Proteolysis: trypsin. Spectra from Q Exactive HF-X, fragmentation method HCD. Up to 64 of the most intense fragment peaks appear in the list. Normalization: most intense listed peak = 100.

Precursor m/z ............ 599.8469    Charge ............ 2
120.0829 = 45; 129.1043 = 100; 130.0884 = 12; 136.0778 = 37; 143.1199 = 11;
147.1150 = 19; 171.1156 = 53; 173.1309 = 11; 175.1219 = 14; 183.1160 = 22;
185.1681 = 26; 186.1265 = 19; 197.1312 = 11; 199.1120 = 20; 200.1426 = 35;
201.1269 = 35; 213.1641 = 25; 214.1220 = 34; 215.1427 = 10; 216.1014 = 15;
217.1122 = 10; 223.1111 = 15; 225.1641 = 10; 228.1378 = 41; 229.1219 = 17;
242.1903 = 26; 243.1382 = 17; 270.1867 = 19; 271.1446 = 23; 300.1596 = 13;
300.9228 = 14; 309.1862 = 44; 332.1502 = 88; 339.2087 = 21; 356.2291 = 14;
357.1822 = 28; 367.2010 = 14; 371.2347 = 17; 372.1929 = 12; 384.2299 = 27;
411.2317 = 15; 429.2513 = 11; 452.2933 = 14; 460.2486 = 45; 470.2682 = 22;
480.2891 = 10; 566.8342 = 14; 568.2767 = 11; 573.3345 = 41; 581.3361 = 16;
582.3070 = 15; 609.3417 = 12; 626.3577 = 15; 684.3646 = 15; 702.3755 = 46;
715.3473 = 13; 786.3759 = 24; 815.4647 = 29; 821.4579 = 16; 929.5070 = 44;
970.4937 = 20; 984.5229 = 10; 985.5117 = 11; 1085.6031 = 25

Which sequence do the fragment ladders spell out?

Precursor m/z 599.8469 at 2+ works out to 1197.679 Da neutral mass.

Starting from water plus a proton (19.018), the y series reads from the C-terminus:
y ion 332.1502: +313.1324 = a gap, not read here
y ion 460.2486: +128.0984 = K
y ion 573.3345: +113.0859 = L/I
y ion 702.3755: +129.0410 = E
y ion 815.4647: +113.0892 = L/I
y ion 929.5070: +114.0423 = N
y ion 1085.6031: +156.0961 = a gap that could be R, or G + V
Last y ion to whole peptide (MH+): 113.08 = L/I

b ladder, starting at 1.007 for a proton, read from the N-terminus:
b2 171.1156: +170.1083 = a gap that could be A + V, or G + L/I
b3 270.1867: +99.0711 = V
b4 384.2299: +114.0432 = N
b6 626.3577: +242.1278 = a gap that could be E + L/I, or K + N

Across the two ladders, b 171.1156 to the complement of y 1085.6031: 57.02 = G

Together the steps give LGVNLELK[313.1324 Da], with each open stretch written as its mass. Leu and Ile weigh the same, so both are written L.

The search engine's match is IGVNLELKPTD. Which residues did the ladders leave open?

PTD weighs 313.127, for the gap of 313.1324.
Calculated mass 1197.661 Da; observed 1197.679 Da.

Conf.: very strong, 99%
Labelled peaks:
143.1199	a2
171.1156	b2
242.1903	a3
270.1867	b3
271.1446	internal GVN
332.1502	y3
357.1822	internal NLE
367.2010	b4-NH3
371.2347	internal ELK
384.2299	b4
460.2486	y4
470.2682	internal NLEL
480.2891	b5-NH3
573.3345	y5
609.3417	b6-NH3
626.3577	b6
684.3646	y6-H2O
702.3755	y6
815.4647	y7
929.5070	y8
1085.6031	y10